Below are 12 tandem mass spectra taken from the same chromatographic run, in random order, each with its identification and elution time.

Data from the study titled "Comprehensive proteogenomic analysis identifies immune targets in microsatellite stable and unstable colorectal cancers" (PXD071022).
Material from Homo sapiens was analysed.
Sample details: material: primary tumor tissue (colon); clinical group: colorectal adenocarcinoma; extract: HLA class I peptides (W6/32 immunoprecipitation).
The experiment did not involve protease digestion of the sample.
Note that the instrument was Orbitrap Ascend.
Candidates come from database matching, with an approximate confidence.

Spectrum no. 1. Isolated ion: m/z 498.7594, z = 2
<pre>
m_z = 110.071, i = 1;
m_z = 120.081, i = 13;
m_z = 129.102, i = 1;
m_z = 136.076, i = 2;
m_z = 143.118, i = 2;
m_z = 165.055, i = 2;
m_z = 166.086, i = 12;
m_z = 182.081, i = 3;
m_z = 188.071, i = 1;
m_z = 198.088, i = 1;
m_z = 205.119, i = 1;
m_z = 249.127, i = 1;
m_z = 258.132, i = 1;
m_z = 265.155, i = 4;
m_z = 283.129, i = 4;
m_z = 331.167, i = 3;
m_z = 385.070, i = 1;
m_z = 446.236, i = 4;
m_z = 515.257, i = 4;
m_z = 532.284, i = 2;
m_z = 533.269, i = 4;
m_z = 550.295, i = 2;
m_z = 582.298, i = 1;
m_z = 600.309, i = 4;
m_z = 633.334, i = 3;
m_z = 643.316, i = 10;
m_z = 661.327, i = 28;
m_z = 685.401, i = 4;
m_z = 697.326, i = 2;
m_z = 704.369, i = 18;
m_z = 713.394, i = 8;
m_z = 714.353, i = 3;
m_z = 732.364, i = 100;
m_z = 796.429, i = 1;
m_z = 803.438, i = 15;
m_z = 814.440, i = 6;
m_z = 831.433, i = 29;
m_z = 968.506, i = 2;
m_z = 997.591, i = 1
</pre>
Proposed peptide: RTSTSQAVF (near certain, 99%)
Peak annotations: b7+ (732.364) | b8+ (831.433) | b6+ (661.327) | a7+ (704.369) | a8+ (803.438) | immonium F (120.081) | y1+ (166.086) | b6-H2O+ (643.316) | b5-H2O+ (515.257) | b5+ (533.269) | b4+ (446.236) | y2+ (265.155) | b7-H2O+ (714.353) | b6++ (331.167) | a6+ (633.334) | b5-H2O++ (258.132)
RT: 37.7 min

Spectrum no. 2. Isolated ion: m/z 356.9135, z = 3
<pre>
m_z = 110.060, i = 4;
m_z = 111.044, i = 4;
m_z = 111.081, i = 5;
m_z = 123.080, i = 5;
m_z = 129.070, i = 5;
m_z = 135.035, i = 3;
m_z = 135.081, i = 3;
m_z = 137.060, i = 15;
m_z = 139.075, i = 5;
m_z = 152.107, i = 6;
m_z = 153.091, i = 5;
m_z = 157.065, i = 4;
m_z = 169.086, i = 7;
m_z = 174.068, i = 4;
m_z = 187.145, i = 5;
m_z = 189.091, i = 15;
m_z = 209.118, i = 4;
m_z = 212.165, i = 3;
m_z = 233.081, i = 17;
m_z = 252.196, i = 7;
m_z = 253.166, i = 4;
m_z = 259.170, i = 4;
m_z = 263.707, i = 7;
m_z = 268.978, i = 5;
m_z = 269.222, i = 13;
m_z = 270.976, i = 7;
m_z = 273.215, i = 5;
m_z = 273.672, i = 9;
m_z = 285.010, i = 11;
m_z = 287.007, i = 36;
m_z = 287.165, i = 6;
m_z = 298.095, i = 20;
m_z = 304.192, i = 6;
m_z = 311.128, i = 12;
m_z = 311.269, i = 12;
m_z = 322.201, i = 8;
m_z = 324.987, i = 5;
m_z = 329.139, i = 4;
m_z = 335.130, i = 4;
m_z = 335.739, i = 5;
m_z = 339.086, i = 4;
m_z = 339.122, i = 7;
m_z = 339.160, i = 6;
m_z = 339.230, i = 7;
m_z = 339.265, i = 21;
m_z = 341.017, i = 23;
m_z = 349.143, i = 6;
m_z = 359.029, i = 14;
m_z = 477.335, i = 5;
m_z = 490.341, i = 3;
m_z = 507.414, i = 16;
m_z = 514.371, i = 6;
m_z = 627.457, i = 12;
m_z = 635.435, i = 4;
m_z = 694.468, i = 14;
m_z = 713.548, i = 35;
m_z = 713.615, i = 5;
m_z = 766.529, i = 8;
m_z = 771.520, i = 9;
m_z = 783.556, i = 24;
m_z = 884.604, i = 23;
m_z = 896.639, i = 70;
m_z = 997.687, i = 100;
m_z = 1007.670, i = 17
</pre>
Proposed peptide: ATLRLLRLL (near certain, 98%)
Peak annotations: y8+ (997.687) | y7+ (896.639) | y6+ (783.556) | y5+ (627.457) | y6-NH3+ (766.529) | y4+ (514.371) | y8-H2O++ (490.341)
RT: 101.6 min

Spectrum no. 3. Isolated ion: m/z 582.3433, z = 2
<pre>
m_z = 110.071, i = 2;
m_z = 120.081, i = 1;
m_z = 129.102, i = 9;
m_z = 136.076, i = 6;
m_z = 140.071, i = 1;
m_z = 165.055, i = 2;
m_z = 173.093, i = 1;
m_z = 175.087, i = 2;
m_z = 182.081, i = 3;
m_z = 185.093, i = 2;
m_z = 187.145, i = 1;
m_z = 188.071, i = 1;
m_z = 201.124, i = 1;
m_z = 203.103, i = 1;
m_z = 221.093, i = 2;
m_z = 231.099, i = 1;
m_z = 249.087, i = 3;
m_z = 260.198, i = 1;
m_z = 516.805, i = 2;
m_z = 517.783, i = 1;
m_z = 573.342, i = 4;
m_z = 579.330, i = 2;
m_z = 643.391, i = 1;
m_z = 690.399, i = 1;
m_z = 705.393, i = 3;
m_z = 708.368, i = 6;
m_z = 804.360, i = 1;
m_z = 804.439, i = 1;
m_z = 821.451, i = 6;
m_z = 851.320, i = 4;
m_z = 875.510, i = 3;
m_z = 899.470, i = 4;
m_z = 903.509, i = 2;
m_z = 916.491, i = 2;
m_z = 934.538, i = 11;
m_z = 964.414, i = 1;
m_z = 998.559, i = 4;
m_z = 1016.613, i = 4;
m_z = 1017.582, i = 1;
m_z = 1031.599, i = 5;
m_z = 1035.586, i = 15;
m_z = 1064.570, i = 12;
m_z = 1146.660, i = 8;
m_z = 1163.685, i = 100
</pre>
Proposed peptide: KTLIEKERF (near certain, 99%)
Peak annotations: p+ (1163.685) | y8+ (1035.586) | y7+ (934.538) | y5+ (708.368) | y6+ (821.451) | p-H2O++ (573.342) | y4+ (579.330) | immonium F (120.081) | y8-H2O+ (1017.582)
RT: 39.2 min

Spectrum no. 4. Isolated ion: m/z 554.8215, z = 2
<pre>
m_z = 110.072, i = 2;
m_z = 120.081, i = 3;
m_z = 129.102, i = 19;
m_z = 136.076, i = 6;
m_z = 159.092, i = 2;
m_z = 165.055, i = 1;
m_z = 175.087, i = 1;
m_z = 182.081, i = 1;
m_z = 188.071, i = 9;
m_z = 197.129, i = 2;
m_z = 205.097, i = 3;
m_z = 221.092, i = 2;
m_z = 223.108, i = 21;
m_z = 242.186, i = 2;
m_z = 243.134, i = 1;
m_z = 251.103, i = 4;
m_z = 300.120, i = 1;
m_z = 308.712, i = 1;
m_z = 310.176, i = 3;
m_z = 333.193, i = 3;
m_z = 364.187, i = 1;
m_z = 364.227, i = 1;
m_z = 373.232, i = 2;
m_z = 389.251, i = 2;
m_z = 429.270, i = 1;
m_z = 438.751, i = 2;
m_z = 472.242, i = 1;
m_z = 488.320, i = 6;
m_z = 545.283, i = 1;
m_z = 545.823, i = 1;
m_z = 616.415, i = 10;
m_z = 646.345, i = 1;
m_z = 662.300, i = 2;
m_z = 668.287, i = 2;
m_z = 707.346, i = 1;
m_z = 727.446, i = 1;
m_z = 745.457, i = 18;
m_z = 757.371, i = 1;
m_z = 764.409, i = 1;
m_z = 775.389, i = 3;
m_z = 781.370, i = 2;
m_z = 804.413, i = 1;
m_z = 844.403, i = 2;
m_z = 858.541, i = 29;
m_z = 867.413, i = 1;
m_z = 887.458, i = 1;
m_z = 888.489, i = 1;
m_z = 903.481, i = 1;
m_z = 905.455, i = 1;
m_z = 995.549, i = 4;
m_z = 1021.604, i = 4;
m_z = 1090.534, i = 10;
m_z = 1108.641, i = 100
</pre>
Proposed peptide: SYLEKVRTL (near certain, 99%)
Peak annotations: p+ (1108.641) | y7+ (858.541) | a2+ (223.108) | y6+ (745.457) | y5+ (616.415) | y4+ (488.320) | immonium Y (136.076) | b2+ (251.103) | y8+ (1021.604) | y6++ (373.232) | b7++ (438.751) | y3+ (389.251) | y6-H2O+ (727.446) | b3+ (364.187) | y5++ (308.712) | y6-H2O++ (364.227)
RT: 59.7 min

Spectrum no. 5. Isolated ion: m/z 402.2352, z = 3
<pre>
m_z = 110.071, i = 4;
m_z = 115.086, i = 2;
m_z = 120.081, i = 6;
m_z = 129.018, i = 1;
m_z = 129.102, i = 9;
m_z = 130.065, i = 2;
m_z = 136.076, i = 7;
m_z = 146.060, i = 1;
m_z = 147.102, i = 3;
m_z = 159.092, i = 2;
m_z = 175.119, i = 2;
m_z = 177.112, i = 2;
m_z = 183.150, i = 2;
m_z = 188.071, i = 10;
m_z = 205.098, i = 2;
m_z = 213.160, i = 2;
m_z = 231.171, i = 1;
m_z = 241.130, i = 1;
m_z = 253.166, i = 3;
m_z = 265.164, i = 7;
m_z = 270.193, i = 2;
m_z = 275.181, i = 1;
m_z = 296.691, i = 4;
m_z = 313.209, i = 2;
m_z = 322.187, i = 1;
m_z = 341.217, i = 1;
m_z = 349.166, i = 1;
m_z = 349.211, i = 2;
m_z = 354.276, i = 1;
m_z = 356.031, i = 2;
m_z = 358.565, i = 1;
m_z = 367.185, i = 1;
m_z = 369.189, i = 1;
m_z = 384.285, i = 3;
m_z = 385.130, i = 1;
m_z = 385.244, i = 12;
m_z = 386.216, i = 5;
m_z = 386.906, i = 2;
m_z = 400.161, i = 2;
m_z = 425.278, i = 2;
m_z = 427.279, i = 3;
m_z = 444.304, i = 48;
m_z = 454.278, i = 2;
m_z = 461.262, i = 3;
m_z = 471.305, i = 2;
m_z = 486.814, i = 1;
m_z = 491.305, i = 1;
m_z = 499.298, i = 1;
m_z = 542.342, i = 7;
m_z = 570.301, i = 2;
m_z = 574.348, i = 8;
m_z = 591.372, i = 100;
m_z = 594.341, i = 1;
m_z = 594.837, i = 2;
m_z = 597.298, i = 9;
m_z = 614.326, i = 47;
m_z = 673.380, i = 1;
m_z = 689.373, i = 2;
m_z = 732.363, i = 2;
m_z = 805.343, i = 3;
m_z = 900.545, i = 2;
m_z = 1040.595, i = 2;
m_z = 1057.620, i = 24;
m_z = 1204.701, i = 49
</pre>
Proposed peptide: RTQLDLRRF (near certain, 99%)
Peak annotations: y4+ (591.372) | b5+ (614.326) | b5-NH3+ (597.298) | y4-NH3+ (574.348) | immonium F (120.081) | b3+ (386.216) | y3-NH3+ (461.262) | y5-NH3+ (689.373) | LR internal (270.193) | a4+ (471.305) | RR internal (313.209) | b4+ (499.298) | b3-NH3+ (369.189) | b2-NH3+ (241.130) | y2+ (322.187)
RT: 53.8 min

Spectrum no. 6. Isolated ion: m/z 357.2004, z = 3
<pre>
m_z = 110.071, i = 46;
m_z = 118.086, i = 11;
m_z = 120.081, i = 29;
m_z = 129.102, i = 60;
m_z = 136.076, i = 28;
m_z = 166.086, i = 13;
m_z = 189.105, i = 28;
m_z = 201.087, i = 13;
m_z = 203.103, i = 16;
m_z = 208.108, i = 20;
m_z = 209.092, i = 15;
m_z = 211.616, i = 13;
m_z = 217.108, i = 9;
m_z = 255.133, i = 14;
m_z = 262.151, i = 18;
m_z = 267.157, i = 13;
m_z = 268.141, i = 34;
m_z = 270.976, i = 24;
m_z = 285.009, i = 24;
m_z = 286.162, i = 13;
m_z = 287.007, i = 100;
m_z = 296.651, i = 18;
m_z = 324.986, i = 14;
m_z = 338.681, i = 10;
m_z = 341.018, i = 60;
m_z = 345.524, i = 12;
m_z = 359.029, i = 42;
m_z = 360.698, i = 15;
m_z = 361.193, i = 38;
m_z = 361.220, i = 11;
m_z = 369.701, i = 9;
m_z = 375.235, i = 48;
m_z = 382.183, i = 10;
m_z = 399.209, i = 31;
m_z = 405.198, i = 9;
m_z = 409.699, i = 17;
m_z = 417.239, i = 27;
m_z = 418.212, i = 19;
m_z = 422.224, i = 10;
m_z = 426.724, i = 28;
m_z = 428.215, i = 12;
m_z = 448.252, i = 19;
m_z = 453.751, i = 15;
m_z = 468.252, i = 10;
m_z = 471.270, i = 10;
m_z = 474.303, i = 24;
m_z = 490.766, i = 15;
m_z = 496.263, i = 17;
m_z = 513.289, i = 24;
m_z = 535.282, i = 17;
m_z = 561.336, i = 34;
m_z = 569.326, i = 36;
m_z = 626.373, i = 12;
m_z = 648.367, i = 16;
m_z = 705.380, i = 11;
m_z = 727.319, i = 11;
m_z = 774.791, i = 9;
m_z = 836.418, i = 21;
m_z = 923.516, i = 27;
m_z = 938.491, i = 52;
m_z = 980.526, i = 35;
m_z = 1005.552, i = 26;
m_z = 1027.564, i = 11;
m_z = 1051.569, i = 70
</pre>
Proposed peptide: QRHSSVSRL (near certain, 99%)
Peak annotations: b8+ (938.491) | y3+ (375.235) | immonium H (110.071) | y5+ (561.336) | b2-NH3+ (268.141) | y8-H2O+ (923.516) | y4+ (474.303) | y6+ (648.367) | b3-NH3++ (203.103) | b4++ (255.133) | b2-H2O+ (267.157) | b3++ (211.616) | b3+ (422.224) | y8++ (471.270) | b3-NH3+ (405.198)
RT: 13.4 min

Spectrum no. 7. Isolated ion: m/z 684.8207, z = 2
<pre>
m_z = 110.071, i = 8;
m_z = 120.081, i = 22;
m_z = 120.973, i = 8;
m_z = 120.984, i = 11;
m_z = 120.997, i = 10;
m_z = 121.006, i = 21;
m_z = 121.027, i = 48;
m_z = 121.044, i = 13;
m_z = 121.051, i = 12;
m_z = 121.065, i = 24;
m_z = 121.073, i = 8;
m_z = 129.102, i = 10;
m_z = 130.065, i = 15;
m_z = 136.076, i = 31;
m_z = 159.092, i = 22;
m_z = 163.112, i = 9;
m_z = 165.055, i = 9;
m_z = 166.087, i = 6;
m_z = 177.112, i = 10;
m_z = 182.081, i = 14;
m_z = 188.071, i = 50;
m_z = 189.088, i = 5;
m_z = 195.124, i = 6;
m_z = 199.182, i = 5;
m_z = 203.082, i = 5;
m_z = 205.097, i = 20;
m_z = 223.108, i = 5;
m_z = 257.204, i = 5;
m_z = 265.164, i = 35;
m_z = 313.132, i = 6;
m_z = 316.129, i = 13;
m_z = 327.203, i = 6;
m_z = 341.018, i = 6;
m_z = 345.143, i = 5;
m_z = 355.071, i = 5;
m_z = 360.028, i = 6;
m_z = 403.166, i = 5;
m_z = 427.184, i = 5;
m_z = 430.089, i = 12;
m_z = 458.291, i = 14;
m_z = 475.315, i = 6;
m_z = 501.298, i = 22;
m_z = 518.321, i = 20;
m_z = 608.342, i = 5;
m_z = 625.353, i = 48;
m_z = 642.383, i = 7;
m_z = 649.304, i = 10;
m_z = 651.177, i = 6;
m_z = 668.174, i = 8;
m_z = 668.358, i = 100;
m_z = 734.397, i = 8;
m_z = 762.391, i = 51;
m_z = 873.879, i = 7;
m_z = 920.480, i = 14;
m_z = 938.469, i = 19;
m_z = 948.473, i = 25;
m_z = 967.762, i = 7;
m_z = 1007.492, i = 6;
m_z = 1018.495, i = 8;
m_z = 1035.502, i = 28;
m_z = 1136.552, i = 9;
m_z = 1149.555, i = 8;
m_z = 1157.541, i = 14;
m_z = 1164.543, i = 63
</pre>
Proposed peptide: RTGYNGIWSEW (near certain, 99%)
Peak annotations: b10+ (1164.543) | b7+ (762.391) | immonium Y (136.076) | b9+ (1035.502) | b8+ (948.473) | immonium W (159.092) | y1+ (205.097) | a8+ (920.480) | y2-H2O+ (316.129) | b6+ (649.304) | a10+ (1136.552) | a7+ (734.397)
RT: 101.6 min

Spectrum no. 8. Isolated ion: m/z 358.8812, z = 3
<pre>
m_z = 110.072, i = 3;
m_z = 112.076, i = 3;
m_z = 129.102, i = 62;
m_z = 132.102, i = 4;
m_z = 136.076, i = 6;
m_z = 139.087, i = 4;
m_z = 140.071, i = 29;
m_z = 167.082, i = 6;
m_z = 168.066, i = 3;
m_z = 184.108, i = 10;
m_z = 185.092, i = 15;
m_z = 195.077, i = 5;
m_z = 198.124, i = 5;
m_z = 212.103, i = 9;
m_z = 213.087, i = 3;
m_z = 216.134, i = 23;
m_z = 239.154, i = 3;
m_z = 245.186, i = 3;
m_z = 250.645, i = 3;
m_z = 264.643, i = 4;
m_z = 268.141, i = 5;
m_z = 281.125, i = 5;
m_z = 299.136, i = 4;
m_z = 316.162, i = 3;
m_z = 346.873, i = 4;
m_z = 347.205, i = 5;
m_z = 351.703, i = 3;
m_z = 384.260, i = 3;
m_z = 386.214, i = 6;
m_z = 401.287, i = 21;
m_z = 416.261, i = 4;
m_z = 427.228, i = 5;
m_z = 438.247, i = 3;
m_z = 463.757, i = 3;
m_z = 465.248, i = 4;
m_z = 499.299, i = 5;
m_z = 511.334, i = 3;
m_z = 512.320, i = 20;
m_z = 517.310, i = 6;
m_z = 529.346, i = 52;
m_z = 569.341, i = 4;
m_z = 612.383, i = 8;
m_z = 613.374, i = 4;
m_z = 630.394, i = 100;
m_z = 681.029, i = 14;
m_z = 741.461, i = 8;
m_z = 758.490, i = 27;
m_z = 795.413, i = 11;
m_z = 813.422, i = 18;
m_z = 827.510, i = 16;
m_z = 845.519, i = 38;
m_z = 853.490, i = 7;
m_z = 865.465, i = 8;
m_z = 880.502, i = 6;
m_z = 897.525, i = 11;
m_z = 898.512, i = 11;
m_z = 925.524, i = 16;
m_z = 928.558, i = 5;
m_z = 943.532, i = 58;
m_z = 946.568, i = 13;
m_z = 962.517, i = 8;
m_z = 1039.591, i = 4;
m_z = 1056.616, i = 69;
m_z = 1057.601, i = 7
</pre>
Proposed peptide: QTSKTQRLL (near certain, 99%)
Peak annotations: y5+ (630.394) | b8+ (943.532) | y4+ (529.346) | y7+ (845.519) | y6+ (758.490) | SK internal (216.134) | y3+ (401.287) | y4-NH3+ (512.320) | b7-NH3+ (813.422) | y7-H2O+ (827.510) | b8-H2O+ (925.524) | y8+ (946.568) | b2-H2O+ (212.103) | y5-H2O+ (612.383) | y6-NH3+ (741.461) | TQR internal (386.214) | b4-H2O+ (427.228) | SK-H2O internal (198.124) | TQRL internal (499.299) | y8-H2O+ (928.558) | y5-NH3+ (613.374) | b3-H2O+ (299.136) | y1+ (132.102) | b5-H2O++ (264.643) | b8-NH3++ (463.757) | b2-NH3+ (213.087) | y4-H2O+ (511.334) | y3-NH3+ (384.260) | y2+ (245.186)
RT: 27.9 min

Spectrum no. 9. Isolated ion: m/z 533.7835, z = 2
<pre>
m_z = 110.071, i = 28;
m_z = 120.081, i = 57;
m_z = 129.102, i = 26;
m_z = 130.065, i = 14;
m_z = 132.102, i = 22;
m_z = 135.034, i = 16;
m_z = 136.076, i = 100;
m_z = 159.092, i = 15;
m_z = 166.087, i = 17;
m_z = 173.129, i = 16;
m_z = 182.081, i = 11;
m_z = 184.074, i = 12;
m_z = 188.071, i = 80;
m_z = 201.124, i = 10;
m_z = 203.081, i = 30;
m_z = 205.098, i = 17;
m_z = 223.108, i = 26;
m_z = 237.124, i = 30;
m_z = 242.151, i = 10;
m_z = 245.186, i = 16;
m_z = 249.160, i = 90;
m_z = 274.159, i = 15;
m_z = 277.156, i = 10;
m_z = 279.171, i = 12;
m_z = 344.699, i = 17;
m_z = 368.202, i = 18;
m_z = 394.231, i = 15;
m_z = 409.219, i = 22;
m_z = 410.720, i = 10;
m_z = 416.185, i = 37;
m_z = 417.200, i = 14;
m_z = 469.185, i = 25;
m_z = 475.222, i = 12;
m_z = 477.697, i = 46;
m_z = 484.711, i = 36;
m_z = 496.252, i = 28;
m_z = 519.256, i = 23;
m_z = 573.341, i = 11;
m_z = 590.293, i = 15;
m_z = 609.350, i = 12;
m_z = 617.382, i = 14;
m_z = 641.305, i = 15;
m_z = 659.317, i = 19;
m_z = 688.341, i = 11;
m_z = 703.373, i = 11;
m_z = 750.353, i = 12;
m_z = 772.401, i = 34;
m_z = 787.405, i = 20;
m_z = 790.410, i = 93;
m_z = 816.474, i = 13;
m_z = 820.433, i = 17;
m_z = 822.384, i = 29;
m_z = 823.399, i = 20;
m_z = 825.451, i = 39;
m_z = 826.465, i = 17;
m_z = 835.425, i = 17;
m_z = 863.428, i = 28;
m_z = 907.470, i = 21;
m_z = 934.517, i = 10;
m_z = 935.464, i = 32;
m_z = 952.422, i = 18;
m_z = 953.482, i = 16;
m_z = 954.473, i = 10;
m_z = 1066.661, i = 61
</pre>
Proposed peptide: LYSLAHSYL (near certain, 99%)
Peak annotations: immonium Y (136.076) | y7+ (790.410) | a2+ (249.160) | b7+ (772.401) | b8+ (935.464) | immonium H (110.071) | y4+ (519.256) | y1+ (132.102) | SLAH internal (409.219) | a8+ (907.470) | y8+ (953.482) | y5+ (590.293) | y6+ (703.373) | b2+ (277.156)
RT: 80.8 min

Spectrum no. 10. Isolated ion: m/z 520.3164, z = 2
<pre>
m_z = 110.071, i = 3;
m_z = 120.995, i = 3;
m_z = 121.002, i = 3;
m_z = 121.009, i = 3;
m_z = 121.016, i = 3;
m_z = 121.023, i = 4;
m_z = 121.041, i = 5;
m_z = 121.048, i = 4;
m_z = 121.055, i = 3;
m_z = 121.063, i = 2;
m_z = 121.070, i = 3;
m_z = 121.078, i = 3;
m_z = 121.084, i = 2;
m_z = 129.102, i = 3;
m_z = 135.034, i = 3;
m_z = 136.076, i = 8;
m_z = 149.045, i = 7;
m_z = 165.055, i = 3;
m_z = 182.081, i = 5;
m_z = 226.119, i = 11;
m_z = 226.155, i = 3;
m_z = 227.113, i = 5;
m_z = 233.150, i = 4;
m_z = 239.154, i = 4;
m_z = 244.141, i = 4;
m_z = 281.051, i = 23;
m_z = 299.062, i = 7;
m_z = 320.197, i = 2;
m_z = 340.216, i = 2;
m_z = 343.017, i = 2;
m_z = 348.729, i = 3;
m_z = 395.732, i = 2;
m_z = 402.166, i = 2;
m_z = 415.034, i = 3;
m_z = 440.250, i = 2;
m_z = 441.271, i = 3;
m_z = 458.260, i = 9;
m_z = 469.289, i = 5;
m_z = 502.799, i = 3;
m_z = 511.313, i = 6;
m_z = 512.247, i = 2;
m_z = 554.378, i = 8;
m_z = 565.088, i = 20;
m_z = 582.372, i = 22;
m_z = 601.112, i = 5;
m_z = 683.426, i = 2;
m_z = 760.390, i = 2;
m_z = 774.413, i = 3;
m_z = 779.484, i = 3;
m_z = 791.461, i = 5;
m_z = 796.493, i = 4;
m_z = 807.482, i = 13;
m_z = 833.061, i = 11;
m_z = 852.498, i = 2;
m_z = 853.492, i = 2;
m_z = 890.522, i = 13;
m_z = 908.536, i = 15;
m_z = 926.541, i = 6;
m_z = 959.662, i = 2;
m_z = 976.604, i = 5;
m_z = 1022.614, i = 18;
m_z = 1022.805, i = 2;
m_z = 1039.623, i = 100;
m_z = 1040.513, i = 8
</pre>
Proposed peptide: SRPKLPQTL (near certain, 99%)
Peak annotations: p+ (1039.623) | b5+ (582.372) | b8+ (908.536) | b8-H2O+ (890.522) | b7+ (807.482) | y4+ (458.260) | a5+ (554.378) | p-H2O++ (511.313) | b4+ (469.289) | b2-NH3+ (227.113) | y2+ (233.150) | y7+ (796.493) | b2+ (244.141) | a7+ (779.484) | b6++ (340.216) | y4-H2O+ (440.250) | b7-NH3++ (395.732)
RT: 45.9 min

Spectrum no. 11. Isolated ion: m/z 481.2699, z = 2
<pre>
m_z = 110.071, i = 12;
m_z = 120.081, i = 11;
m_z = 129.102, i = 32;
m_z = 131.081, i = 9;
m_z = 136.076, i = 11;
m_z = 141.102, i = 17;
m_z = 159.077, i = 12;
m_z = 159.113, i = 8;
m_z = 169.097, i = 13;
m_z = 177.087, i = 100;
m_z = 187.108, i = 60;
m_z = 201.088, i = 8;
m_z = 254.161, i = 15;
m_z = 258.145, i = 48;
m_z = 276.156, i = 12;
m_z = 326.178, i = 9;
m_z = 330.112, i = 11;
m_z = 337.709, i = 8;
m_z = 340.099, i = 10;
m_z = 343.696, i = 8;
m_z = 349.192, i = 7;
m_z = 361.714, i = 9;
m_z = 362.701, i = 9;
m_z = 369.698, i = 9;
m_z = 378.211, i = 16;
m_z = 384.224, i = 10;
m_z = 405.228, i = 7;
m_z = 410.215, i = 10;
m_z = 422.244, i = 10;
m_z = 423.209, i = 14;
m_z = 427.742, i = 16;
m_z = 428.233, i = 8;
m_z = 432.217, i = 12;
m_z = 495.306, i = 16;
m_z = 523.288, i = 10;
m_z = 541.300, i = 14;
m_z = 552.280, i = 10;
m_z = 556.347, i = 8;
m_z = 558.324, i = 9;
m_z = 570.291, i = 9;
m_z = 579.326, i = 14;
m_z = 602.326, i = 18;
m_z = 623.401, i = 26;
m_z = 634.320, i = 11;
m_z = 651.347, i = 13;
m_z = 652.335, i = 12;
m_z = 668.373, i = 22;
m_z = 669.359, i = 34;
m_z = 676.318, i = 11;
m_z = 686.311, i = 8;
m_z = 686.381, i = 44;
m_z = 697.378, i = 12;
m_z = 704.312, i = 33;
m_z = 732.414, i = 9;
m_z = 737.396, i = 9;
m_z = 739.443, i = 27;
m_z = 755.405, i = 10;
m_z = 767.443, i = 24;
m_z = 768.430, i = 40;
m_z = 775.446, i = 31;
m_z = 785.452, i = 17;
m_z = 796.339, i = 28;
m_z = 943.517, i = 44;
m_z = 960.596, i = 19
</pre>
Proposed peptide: QTKTVQVSA (near certain, 99%)
Peak annotations: y2+ (177.087) | y3-H2O+ (258.145) | b6+ (686.381) | b7-NH3+ (768.430) | b6-NH3+ (669.359) | b7-H2O+ (767.443) | b6-H2O+ (668.373) | b7+ (785.452) | b8-H2O++ (427.742) | b5-NH3+ (541.300) | y3+ (276.156) | y2-H2O+ (159.077) | b7-H2O++ (384.224) | b5+ (558.324) | b6++ (343.696) | b8-NH3++ (428.233)
RT: 23.0 min

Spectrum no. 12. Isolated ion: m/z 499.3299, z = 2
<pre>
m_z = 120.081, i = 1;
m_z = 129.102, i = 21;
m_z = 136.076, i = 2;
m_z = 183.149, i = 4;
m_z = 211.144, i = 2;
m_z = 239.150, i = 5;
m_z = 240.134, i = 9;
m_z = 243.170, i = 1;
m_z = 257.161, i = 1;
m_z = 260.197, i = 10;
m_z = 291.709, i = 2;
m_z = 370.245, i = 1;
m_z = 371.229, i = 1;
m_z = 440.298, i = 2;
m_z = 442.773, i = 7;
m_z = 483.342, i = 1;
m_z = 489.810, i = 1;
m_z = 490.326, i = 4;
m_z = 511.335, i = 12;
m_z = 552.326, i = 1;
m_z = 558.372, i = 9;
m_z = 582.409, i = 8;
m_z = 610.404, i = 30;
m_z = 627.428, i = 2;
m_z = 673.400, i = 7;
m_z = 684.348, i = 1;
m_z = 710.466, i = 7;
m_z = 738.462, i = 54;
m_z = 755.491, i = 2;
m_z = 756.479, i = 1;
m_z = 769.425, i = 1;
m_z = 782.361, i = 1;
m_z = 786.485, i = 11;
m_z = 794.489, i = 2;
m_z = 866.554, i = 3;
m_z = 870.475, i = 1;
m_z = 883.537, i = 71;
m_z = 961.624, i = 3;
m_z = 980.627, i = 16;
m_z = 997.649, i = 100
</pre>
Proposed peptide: VRAIAVQKL (near certain, 99%)
Peak annotations: p+ (997.649) | b7+ (738.462) | b6+ (610.404) | b5+ (511.335) | y2+ (260.197) | a6+ (582.409) | a7+ (710.466) | b2-NH3+ (239.150) | p-H2O++ (490.326) | b8+ (866.554) | b4+ (440.298) | a5+ (483.342) | y2-NH3+ (243.170) | y3-NH3+ (371.229) | y3-H2O+ (370.245)
Likely co-fragmented peptide: IPLDKRLAA, charge 2, m/z 498.81; its peaks: b2+ (211.144) | y5+ (558.372) | y6+ (673.400) | y7+ (786.485) | y8+ (883.537)
RT: 45.1 min